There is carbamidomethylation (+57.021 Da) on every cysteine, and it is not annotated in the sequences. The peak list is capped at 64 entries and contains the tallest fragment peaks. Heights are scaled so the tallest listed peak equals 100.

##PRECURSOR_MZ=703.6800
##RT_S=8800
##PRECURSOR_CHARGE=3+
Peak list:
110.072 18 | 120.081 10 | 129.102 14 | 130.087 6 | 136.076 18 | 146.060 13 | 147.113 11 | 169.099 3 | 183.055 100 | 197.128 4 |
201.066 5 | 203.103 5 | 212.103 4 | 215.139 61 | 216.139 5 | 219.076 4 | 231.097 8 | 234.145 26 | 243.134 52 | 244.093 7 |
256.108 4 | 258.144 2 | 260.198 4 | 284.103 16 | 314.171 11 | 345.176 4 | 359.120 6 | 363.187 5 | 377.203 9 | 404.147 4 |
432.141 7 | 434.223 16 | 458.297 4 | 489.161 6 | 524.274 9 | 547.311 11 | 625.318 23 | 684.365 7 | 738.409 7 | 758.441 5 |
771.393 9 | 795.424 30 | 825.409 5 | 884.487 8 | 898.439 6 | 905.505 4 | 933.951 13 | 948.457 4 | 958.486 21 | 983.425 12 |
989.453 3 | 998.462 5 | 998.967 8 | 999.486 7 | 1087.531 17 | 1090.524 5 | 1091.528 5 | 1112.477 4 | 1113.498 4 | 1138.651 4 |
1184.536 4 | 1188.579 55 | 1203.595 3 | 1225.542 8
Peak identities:
147.113 → y(1)
234.145 → y(2)
363.187 → y(3)
434.223 → y(4)
547.311 → y(5)
684.365 → y(6)
771.393 → y(7)
884.487 → y(8)
898.439 → y(15) 2+
933.951 → y(16) 2+
998.462 → y(17) 2+
243.134 → b(2)
314.171 → b(3)
1225.542 → b(10)
129.102 → y(1)-H2O
130.087 → y(1)-NH3
345.176 → y(3)-H2O
377.203 → y(7)-H2O 2+
215.139 → a(2)
110.072 → imm H
120.081 → imm F
136.076 → imm Y
998.967 → y(17) 2+ isotope
Sequence: LEAFNSRYEDLSHLAESK
Confidence in the match: 0.99
PTMs: none
Chemical formula: C92H141N25O32
Error: +0.3 ppm
Backbone bonds with an ion: 11 of 17
Protein: Utrophin (UTRN, P46939)
Species: Homo sapiens
Precursor neutral mass: 2108.018 Da

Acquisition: Source organism: Homo sapiens. Sample details: strain: HEK293T; material: cells; method: Q Exactive, data-dependent MS/MS. The digesting enzyme was trypsin. Fragmentation: HCD.